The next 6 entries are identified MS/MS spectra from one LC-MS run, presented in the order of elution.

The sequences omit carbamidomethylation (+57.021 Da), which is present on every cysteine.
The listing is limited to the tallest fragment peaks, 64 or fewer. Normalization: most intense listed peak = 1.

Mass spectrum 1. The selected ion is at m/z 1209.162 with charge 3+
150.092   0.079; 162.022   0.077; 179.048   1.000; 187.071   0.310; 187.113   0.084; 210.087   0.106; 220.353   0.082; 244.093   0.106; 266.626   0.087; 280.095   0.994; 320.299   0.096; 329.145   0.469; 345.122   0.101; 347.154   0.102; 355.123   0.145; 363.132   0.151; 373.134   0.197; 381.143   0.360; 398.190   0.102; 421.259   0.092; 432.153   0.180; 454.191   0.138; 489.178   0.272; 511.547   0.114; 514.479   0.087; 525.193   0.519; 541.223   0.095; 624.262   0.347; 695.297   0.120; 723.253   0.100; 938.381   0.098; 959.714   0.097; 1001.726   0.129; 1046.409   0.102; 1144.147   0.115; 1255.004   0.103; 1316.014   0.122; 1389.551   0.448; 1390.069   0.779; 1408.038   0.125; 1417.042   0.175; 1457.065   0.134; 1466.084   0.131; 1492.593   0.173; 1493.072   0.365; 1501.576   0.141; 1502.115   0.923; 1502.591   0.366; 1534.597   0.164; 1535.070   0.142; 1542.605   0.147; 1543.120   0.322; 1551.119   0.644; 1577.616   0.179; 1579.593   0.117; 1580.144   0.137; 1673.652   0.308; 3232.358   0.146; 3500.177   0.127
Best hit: EGGEVSCEPSSCGPHETCRPSGGSLGCVAVGSTTC [good]
Mods: only the fixed ones; Molecular formula: C140H225N45O58S5; Bonds covered: 10 of 34; From protein: IgGFc-binding protein (FCGBP, Q9Y6R7)
Assignments:
- 179.048: y1
- 280.095: y2
- 1551.119: b30 2+
- 525.193: y5
- 1493.072: b29-NH3 2+
- 381.143: y3
- 624.262: y6
- 187.071: b2
- 373.134: b4
- 432.153: int. PSSC
- 1577.616: y30 2+
- 1492.593: b29-H2O 2+
- 363.132: y3-H2O
- 1542.605: b30-NH3 2+
- 355.123: b4-H2O
- 454.191: b5-H2O
- 1457.065: b28-H2O 2+
- 1466.084: b28 2+
- 1408.038: b27-NH3 2+
- 695.297: y7
- 244.093: b3
- 347.154: int. GSTT
- 541.223: b6-H2O

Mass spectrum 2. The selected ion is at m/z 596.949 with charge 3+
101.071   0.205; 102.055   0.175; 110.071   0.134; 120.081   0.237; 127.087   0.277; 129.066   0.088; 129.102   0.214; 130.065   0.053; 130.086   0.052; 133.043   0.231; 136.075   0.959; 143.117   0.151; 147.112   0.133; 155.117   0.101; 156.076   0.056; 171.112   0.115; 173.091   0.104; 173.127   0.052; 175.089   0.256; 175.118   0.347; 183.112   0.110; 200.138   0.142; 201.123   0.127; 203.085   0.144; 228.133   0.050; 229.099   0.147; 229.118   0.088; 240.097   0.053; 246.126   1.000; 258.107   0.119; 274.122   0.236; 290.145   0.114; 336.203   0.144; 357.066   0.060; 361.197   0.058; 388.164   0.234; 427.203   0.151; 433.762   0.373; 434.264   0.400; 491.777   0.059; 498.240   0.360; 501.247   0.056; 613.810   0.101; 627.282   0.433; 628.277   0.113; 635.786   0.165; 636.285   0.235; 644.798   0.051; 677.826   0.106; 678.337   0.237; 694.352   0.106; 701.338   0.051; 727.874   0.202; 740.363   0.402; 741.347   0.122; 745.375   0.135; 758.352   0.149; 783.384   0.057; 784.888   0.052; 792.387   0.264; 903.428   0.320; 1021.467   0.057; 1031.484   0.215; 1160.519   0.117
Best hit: CLNLQEQYLEAHDR [firm]
Mods: only the fixed ones; Molecular formula: C75H117N23O26S; Bonds covered: 12 of 13; From protein: Nuclear autoantigenic sperm protein (NASP, P49321)
Assignments:
- 246.126: a2
- 136.075: imm Y
- 627.282: y5
- 740.363: y6
- 498.240: y4
- 175.118: y1
- 903.428: y7
- 274.122: b2
- 636.285: y10-NH3 2+
- 388.164: b3
- 133.043: a1
- 1031.484: y8
- 101.071: imm Q
- 102.055: imm E
- 635.786: y10-H2O 2+
- 427.203: y3
- 758.352: b6
- 200.138: int. LN-CO
- 110.071: imm H
- 741.347: b12-H2O 2+
- 258.107: int. QE
- 1160.519: y9
- 290.145: y2
- 501.247: b4
- 240.097: int. QE-H2O
- 644.798: y10 2+
- 701.338: y11 2+
- 228.133: int. LN

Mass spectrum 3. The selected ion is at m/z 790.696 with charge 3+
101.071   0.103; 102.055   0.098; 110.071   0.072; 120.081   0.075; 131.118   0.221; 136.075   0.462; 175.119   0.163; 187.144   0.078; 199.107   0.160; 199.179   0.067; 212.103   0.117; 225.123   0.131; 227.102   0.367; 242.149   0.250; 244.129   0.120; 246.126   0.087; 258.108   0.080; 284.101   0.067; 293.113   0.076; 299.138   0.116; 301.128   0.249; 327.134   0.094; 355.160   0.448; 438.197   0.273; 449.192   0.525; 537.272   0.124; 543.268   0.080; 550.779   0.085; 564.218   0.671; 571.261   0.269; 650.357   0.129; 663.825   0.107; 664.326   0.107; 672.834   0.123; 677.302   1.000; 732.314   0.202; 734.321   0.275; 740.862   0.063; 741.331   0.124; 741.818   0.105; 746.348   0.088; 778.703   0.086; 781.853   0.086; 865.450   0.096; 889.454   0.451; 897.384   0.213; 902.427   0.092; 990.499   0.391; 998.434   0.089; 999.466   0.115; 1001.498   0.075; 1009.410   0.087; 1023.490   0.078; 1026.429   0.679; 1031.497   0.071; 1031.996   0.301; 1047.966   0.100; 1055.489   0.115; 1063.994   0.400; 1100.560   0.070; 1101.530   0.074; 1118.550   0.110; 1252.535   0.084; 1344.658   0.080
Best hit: YHNGVYYEPEQTVLIDNCR [firm]
Mods: only the fixed ones; Molecular formula: C104H152N28O34S; Bonds covered: 12 of 18; From protein: IgGFc-binding protein (FCGBP, Q9Y6R7)
Assignments:
- 677.302: y5
- 1026.429: b8
- 564.218: y4
- 449.192: y3
- 136.075: imm Y
- 889.454: y7
- 355.160: int. PEQ
- 990.499: y8
- 227.102: int. EP
- 734.321: b6
- 571.261: b5
- 301.128: b2
- 897.384: b7
- 732.314: b12-H2O 2+
- 175.119: y1
- 199.107: int. EP-CO
- 672.834: y11 2+
- 299.138: int. YY-CO
- 1118.550: y9
- 664.326: y11-NH3 2+
- 663.825: y11-H2O 2+
- 101.071: imm Q
- 102.055: imm E
- 327.134: int. YY
- 998.434: a8
- 1009.410: b8-NH3
- 781.853: b13-H2O 2+
- 550.779: y9-H2O 2+
- 1252.535: b10
- 543.268: a5
- 258.108: int. EQ
- 1344.658: y11
- 293.113: int. YE
- 1101.530: y9-NH3
- 110.071: imm H
- 1100.560: y9-H2O

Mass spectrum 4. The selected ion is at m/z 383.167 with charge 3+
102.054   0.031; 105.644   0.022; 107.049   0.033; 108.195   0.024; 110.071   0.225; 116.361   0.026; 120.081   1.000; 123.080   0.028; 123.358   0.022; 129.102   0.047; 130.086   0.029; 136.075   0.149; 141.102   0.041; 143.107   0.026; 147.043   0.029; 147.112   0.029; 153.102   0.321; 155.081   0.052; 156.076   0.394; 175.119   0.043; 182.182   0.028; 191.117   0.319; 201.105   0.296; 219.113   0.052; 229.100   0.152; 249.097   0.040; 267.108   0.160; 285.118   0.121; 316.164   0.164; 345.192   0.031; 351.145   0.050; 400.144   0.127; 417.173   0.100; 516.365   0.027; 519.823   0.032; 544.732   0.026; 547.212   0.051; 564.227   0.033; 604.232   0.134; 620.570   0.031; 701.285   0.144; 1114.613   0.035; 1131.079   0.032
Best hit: AFPMPGFDEH [firm]
Mods: none; Molecular formula: C53H70N12O15S; Bonds covered: 8 of 9; From protein: Serine hydroxymethyltransferase, mitochondrial (SHMT2, P34897)
Assignments:
- 120.081: imm F
- 156.076: y1
- 191.117: a2
- 201.105: int. PM-CO
- 110.071: imm H
- 316.164: b3
- 267.108: y2-H2O
- 229.100: int. PM
- 701.285: y6
- 604.232: y5
- 400.144: y3
- 285.118: y2
- 417.173: int. PGFD
- 219.113: b2
- 155.081: int. PG
- 547.212: y4
- 351.145: y6 2+
- 102.054: imm E

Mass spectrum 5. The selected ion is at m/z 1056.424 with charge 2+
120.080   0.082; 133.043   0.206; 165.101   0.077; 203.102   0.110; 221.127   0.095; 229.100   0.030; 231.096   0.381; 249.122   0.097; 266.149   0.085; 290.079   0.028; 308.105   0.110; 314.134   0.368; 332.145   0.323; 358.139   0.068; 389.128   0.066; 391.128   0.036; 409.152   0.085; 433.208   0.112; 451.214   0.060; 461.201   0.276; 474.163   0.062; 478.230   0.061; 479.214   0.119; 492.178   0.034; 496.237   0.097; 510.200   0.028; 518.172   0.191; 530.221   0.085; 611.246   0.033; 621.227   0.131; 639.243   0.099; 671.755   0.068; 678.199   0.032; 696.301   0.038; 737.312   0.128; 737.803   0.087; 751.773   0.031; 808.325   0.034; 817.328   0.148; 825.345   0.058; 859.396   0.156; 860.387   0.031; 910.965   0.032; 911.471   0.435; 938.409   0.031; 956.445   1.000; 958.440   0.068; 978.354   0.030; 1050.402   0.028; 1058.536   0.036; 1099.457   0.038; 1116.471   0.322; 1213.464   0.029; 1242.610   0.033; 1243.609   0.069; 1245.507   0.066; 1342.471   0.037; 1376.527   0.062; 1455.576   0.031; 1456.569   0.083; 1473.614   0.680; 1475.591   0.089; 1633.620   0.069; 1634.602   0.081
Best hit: TETFCPMECPPNSHYEL [firm]
Mods: only the fixed ones; Molecular formula: C90H130N22O31S3; Bonds covered: 8 of 16; From protein: IgGFc-binding protein (FCGBP, Q9Y6R7)
Assignments:
- 956.445: y8
- 1473.614: y12
- 231.096: b2
- 314.134: b3-H2O
- 332.145: b3
- 1116.471: y9
- 461.201: b4-H2O
- 133.043: imm C(cam)
- 518.172: int. CPME
- 859.396: y7
- 817.328: y13 2+
- 621.227: b5-H2O
- 737.312: y12 2+
- 479.214: b4
- 203.102: a2
- 308.105: int. FC
- 639.243: b5
- 249.122: int. TF
- 221.127: int. TF-CO
- 409.152: int. TFC
- 1456.569: y12-NH3
- 120.080: imm F
- 1633.620: y13
- 358.139: int. PME
- 389.128: int. CPM
- 1245.507: y10
- 1099.457: y9-NH3
- 808.325: y13-H2O 2+
- 611.246: a5
- 1455.576: y12-H2O
- 978.354: b8-H2O
- 229.100: int. PM
- 290.079: int. EC

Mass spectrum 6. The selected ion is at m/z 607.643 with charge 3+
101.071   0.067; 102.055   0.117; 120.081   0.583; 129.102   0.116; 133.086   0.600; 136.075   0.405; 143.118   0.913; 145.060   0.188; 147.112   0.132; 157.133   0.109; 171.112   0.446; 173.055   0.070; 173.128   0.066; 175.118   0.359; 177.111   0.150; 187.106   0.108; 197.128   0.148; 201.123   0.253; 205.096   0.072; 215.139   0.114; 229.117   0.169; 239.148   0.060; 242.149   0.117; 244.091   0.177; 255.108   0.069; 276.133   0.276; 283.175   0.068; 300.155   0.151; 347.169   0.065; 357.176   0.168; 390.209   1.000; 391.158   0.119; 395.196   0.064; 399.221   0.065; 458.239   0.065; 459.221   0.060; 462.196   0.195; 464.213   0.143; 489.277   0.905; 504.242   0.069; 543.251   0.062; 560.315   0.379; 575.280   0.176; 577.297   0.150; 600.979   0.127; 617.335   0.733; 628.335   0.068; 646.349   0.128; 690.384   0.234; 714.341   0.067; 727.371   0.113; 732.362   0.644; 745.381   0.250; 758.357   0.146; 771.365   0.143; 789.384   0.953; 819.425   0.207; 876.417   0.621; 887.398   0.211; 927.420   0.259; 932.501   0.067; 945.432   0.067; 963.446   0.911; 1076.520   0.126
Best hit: GLIDAFGALSSGN(+0.98)GAVSQR [firm]
Mods: deamidation on N13; Molecular formula: C77H125N23O28; Bonds covered: 12 of 18; From protein: Calcium-activated chloride channel regulator 1 (CLCA1, A8K7I4)
Assignments:
- 390.209: y3
- 789.384: y8
- 143.118: a2
- 963.446: y10
- 489.277: y4
- 617.335: b6
- 732.362: y7
- 876.417: y9
- 120.081: imm F
- 171.112: b2
- 560.315: y5
- 175.118: y1
- 276.133: int. AFG
- 201.123: int. LS
- 745.381: b8
- 145.060: int. SG
- 244.091: int. N(+0.98)GA
- 229.117: int. ID
- 300.155: int. IDA
- 771.365: y8-H2O
- 1076.520: y11
- 391.158: int. DAFG
- 242.149: int. GAL
- 727.371: b8-H2O
- 187.106: int. VS
- 205.096: int. FG
- 173.055: int. GN(+0.98)
- 945.432: y10-H2O
- 101.071: imm Q
- 173.128: int. LS-CO
- 399.221: b4
- 347.169: int. AFGA
- 395.196: y8 2+

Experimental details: This one is from Homo sapiens. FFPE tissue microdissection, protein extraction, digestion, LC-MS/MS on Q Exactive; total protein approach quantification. Conditions of this sample: material: colorectal tissue, microdissected cells (FFPE); clinical group: normal mucosa. Fragmentation method: HCD.